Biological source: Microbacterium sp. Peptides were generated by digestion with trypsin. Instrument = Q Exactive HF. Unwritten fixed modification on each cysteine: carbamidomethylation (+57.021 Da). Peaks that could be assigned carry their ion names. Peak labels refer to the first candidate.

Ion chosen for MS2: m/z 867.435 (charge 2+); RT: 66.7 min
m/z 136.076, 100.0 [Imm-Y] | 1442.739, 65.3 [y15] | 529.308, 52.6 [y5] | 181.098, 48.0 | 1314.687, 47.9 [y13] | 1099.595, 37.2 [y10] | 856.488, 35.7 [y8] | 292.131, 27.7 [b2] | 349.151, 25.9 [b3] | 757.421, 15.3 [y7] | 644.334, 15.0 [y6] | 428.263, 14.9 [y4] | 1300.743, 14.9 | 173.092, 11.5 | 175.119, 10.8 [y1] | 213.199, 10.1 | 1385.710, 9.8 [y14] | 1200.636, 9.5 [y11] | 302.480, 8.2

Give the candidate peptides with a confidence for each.
  YQGAGGTGWVIDTPGVR (0.99)